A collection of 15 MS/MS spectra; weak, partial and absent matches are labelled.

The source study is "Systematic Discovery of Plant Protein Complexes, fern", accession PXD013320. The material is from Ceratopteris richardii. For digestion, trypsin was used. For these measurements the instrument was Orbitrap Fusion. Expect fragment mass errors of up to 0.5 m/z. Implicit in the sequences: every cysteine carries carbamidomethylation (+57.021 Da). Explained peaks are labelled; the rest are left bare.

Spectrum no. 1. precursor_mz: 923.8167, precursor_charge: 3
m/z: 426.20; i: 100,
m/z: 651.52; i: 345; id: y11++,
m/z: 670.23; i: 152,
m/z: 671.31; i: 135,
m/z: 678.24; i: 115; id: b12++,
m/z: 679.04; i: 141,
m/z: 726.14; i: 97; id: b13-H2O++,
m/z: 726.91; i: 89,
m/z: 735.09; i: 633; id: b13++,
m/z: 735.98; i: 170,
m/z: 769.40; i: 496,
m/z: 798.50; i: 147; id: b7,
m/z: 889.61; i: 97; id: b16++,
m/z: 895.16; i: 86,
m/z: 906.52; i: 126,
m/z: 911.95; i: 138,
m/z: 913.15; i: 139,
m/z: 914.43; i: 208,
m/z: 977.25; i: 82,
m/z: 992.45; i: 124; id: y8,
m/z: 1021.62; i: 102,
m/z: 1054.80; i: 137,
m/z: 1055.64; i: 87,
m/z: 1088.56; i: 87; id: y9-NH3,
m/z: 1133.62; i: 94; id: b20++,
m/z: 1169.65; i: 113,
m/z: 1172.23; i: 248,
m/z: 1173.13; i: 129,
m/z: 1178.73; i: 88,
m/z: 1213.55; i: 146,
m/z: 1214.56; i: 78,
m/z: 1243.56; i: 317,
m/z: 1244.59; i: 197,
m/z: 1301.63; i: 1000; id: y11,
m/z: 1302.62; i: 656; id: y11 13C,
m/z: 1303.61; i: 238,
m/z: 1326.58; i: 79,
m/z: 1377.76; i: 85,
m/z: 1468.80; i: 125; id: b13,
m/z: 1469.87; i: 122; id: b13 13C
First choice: KPQFLALQPFGQIPVLEDEDEDLK [0.60] or something else [0.40]

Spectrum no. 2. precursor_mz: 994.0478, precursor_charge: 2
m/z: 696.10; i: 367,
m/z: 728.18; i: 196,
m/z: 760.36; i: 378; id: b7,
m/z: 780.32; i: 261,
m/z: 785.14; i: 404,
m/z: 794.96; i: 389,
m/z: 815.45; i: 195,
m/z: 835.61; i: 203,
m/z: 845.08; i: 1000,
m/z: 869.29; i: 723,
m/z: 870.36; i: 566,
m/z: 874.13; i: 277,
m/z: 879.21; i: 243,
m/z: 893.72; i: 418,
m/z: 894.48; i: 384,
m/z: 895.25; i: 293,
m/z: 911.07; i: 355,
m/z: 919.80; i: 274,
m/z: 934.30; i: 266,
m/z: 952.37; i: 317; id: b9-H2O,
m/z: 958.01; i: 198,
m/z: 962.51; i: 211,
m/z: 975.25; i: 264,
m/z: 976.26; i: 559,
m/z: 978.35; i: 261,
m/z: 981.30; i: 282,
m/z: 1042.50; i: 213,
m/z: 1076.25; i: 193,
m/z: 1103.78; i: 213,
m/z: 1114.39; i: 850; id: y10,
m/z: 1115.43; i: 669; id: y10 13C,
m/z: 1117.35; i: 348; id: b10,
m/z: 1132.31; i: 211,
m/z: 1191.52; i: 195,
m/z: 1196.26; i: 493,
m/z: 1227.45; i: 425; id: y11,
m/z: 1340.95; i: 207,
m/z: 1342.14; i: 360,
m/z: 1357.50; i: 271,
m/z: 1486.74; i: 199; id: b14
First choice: IAGFIEELPFVQAAKPEK [0.60] or something else [0.40]

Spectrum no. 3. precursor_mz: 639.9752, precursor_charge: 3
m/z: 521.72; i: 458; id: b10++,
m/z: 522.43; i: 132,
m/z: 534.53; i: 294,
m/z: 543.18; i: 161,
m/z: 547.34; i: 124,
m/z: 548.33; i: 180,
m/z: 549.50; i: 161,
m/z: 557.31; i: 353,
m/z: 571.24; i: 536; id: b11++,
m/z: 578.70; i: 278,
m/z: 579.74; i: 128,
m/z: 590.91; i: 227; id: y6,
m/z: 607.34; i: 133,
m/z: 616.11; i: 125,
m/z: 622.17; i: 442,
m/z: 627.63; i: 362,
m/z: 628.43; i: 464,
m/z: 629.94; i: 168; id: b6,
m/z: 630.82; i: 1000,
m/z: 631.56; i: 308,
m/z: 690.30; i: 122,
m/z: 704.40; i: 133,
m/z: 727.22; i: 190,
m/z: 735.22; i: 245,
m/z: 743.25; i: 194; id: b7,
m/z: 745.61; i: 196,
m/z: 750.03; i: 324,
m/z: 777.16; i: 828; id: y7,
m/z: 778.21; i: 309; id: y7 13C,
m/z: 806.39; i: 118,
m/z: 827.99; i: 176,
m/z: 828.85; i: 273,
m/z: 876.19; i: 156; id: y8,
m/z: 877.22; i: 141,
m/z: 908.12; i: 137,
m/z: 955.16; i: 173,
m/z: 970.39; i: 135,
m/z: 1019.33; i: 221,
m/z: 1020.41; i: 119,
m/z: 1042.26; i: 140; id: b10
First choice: CLVEGAIGNQVWNDAGSK [0.90]

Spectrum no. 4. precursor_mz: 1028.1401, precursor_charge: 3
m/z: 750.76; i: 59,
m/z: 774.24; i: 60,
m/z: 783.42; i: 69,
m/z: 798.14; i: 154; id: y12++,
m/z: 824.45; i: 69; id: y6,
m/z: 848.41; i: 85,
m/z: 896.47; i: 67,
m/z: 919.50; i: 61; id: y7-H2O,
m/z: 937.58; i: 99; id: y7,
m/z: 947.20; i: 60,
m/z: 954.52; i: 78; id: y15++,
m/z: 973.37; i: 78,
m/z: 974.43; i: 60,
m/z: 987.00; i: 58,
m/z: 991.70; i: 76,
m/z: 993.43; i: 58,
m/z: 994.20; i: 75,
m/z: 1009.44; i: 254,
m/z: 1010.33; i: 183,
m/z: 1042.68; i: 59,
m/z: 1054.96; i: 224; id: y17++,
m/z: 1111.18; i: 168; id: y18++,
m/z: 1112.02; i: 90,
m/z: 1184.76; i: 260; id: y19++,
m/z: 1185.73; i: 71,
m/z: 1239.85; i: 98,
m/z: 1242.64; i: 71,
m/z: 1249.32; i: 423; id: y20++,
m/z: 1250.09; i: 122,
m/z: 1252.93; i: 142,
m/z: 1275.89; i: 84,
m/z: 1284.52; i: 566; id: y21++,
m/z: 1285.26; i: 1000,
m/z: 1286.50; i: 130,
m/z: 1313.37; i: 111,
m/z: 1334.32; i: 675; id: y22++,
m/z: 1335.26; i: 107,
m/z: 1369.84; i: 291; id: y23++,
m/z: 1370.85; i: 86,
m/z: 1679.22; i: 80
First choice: ADSAAVAEM[Oxidation]IAEDVVYEDLHIFEEPM[Oxidation]R [0.90]

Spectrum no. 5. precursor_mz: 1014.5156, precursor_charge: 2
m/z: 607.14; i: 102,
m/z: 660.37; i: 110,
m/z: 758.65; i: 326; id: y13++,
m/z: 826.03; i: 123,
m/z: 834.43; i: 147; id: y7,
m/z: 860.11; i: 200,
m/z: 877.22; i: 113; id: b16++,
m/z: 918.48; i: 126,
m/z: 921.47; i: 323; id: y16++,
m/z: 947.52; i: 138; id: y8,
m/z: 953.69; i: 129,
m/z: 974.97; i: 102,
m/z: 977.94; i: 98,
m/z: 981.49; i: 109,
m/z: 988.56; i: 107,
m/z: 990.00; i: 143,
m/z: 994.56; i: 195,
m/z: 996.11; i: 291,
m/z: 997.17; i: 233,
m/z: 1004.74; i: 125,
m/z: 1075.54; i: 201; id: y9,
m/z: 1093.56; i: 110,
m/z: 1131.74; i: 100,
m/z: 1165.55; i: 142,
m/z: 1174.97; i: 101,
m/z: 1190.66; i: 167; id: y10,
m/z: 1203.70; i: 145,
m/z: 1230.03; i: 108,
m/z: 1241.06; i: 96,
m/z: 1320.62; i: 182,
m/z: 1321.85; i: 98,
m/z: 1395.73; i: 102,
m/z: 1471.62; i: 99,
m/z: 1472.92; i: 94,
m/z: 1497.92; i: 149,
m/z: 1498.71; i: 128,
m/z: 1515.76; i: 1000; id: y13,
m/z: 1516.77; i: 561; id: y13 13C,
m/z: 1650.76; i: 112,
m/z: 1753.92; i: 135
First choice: ADLNVPLDDKLNITDDTR [0.90]

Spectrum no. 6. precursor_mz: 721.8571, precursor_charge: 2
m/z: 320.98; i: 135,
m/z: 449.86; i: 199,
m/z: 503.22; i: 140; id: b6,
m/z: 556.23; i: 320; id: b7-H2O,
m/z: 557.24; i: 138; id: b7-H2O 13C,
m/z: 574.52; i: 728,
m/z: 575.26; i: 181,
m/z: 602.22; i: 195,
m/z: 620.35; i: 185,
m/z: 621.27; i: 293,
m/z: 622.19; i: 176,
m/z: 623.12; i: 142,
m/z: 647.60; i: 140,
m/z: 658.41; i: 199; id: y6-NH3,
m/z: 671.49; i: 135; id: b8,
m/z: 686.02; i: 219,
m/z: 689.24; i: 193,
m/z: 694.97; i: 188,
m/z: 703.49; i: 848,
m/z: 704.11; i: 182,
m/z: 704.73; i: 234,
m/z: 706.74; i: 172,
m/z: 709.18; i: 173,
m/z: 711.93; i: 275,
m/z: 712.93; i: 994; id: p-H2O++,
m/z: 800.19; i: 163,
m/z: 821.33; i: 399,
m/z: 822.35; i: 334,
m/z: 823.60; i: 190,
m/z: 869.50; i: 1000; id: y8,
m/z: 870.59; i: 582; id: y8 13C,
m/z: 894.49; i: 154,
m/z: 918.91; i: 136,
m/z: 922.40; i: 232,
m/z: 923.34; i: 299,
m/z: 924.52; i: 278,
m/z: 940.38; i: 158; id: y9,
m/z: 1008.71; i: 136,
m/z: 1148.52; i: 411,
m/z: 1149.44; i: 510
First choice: ASEGSAAPPQAGMLR [0.90]

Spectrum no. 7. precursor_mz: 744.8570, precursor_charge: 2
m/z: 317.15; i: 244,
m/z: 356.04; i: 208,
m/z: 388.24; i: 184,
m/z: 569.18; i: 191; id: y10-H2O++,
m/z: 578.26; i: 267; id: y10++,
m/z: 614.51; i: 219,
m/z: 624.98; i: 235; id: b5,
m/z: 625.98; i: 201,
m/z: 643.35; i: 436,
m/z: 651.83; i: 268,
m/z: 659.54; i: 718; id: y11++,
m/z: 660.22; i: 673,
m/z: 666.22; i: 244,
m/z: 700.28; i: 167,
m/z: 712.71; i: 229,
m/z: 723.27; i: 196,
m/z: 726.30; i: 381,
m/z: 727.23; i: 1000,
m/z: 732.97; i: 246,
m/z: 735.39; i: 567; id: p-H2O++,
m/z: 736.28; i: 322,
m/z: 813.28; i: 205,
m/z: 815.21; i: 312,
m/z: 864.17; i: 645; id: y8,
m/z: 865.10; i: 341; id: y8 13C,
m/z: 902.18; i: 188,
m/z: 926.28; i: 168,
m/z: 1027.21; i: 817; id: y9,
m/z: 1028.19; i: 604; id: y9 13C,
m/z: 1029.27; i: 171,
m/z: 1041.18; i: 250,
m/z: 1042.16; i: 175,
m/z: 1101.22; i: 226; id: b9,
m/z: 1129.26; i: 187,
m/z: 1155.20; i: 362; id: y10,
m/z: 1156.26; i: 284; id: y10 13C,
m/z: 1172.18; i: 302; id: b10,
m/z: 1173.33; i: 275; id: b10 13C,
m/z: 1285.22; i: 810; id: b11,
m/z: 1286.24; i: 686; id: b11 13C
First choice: GLYQYDDM[Oxidation]VALGK [0.99]

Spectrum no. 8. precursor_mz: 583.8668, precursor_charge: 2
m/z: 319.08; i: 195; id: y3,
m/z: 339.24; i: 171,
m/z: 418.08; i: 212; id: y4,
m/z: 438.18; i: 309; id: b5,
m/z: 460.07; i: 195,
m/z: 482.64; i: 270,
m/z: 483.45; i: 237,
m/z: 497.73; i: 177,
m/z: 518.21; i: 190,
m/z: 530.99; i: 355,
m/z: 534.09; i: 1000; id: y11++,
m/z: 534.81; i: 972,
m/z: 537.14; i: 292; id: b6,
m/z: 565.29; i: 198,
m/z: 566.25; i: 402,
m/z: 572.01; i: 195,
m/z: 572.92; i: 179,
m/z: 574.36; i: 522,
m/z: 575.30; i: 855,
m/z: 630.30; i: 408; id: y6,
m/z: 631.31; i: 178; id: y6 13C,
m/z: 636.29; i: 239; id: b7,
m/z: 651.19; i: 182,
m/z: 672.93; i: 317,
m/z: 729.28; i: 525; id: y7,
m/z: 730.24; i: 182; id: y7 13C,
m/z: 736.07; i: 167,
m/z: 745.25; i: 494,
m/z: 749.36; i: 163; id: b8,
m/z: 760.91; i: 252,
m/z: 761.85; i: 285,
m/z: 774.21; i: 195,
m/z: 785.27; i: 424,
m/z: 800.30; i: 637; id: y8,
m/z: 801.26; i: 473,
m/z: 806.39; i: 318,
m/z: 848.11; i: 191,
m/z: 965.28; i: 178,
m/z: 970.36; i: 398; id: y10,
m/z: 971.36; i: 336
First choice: VPGLAVVLVGSR [0.99]

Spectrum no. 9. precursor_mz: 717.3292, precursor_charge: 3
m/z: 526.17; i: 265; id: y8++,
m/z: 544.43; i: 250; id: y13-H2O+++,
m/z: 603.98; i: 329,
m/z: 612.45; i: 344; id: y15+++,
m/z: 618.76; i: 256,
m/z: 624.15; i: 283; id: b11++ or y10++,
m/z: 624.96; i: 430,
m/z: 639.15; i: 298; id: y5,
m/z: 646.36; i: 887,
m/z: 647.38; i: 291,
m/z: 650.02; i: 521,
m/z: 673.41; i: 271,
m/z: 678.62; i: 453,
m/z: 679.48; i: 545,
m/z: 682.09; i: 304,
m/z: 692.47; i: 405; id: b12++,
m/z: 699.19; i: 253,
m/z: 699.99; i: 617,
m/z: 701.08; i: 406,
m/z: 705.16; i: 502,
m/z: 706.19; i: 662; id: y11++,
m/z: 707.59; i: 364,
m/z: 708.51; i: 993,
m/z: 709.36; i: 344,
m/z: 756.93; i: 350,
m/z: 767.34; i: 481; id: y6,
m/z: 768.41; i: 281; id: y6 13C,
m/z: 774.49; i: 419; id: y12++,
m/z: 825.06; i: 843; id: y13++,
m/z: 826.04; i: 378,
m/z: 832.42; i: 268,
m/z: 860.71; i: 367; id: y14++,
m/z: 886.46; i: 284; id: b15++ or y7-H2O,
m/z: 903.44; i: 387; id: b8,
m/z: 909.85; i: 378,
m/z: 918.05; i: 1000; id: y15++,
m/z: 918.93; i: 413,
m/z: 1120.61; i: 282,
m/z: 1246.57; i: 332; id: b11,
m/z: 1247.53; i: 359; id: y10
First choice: DSIDATHYPVFHQMEGFR [0.99]

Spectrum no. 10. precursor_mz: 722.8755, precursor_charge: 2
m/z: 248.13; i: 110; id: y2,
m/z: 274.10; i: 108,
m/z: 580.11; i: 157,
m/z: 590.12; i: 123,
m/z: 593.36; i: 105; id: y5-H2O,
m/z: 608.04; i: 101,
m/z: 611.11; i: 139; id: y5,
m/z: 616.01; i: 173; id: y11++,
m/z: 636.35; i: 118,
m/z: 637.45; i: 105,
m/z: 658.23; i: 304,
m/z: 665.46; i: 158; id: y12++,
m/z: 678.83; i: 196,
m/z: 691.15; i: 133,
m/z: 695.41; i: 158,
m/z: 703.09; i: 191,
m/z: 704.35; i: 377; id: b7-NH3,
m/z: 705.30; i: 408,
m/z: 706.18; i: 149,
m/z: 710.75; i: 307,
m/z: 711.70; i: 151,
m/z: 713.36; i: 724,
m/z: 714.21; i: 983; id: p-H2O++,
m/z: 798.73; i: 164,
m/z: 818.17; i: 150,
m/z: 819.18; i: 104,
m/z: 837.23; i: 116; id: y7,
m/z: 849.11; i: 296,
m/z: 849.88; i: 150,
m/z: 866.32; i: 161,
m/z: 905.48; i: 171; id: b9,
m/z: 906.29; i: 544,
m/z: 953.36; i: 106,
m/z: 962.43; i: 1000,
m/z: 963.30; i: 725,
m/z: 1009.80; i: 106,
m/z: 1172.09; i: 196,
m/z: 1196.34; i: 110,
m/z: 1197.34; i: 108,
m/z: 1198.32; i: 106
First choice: DVANAHLLAYETK [0.99]

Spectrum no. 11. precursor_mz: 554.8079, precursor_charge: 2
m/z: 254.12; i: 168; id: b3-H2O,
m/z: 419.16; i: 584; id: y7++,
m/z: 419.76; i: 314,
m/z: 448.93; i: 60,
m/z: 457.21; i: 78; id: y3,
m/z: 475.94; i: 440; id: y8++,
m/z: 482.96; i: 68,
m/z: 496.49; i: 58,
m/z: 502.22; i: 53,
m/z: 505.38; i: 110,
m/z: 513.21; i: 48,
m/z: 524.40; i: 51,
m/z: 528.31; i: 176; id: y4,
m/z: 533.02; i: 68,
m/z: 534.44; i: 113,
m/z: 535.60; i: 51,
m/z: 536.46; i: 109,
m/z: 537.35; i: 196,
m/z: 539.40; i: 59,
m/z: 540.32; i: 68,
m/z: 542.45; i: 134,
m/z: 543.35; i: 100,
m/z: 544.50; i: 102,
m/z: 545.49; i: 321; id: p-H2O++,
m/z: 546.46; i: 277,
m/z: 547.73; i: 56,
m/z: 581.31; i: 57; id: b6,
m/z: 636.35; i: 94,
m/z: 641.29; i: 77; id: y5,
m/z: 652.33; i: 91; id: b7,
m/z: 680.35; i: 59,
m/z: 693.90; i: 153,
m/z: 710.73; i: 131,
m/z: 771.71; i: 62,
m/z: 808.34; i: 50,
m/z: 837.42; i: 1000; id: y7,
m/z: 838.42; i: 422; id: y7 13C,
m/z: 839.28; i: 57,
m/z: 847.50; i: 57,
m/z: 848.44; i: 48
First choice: ASLPVLAM[Oxidation]YK [0.99]

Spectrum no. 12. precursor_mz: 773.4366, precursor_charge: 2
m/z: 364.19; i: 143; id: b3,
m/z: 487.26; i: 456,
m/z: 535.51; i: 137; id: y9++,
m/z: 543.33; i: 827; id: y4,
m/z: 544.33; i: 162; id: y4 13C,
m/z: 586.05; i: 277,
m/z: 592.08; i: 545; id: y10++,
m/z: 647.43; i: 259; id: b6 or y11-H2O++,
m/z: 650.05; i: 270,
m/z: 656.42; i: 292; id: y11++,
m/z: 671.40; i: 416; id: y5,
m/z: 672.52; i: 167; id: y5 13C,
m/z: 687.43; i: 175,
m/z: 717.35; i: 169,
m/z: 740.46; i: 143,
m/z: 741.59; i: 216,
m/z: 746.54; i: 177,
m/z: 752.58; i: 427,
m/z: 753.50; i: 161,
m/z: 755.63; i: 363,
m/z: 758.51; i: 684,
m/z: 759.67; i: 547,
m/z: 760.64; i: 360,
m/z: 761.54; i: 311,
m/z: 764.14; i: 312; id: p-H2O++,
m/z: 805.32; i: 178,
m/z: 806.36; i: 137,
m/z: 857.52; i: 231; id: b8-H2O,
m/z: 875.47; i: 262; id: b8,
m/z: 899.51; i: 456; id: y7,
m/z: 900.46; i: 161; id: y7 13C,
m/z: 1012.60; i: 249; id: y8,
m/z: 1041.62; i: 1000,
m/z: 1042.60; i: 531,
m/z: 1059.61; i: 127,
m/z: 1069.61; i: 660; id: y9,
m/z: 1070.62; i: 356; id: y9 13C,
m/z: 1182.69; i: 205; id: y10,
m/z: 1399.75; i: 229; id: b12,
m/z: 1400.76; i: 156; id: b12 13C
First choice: AYELGLEVKPWIK [0.99]

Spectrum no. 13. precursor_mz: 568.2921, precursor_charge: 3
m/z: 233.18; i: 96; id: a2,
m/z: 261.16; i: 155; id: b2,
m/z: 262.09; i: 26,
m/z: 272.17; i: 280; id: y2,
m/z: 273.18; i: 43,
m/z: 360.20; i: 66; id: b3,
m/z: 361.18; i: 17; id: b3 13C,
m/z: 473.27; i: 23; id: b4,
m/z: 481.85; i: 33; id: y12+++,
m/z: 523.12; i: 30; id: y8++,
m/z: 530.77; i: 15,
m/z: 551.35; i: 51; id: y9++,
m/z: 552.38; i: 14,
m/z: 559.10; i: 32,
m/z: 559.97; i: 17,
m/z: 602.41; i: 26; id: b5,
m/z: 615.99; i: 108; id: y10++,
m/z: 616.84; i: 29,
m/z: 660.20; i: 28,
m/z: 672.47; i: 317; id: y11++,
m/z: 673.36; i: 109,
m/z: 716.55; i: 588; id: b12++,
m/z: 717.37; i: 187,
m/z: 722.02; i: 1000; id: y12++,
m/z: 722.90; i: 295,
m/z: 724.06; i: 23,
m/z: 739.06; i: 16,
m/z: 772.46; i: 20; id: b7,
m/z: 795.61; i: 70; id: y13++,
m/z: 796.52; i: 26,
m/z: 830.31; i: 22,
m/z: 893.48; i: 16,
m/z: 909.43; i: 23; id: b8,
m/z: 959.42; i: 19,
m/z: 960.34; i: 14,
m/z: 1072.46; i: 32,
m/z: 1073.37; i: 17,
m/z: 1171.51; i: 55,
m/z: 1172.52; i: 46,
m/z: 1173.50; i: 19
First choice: IFVIEGLHPM[Oxidation]YDPR [0.99]

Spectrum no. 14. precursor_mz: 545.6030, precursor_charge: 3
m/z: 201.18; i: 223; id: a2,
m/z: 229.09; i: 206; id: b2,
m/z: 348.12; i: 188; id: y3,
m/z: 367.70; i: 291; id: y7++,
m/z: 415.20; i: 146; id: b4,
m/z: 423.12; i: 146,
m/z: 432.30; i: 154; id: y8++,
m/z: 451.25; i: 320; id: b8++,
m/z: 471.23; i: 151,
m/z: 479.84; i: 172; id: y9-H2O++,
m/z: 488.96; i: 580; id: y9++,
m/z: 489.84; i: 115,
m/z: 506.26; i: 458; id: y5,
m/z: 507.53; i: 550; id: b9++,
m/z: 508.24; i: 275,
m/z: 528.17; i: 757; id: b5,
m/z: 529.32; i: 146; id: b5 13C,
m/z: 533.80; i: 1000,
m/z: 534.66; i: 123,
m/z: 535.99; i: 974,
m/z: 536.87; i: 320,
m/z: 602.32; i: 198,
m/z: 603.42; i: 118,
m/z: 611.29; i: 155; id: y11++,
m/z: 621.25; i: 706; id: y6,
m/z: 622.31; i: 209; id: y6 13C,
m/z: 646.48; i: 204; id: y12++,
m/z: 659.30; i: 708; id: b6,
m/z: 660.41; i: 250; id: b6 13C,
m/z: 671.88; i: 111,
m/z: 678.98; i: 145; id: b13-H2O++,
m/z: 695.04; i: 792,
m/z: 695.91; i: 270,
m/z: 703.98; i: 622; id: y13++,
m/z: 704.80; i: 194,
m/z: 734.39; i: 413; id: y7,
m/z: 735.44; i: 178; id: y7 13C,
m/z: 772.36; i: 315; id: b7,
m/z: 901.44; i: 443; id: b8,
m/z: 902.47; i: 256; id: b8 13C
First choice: DLDALMLELDGTSNK [0.99]

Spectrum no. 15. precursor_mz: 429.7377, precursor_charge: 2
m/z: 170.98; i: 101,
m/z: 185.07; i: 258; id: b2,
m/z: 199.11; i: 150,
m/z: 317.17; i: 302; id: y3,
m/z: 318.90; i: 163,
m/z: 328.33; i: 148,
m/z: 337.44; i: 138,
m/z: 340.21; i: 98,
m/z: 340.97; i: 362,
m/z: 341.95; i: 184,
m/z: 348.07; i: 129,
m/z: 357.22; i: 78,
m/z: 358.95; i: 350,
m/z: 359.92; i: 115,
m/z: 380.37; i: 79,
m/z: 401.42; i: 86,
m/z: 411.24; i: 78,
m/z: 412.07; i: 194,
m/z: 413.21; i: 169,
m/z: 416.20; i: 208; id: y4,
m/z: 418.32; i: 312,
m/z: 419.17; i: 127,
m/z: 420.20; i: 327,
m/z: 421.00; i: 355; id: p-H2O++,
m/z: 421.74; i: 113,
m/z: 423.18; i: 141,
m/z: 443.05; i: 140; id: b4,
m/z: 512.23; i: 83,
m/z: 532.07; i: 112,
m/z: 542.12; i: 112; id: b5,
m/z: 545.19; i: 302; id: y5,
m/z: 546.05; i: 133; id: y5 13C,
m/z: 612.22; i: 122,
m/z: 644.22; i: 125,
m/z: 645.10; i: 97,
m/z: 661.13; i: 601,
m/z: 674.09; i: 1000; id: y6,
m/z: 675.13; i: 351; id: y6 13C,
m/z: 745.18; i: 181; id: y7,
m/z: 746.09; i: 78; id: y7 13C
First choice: IAEEVAAR [0.99]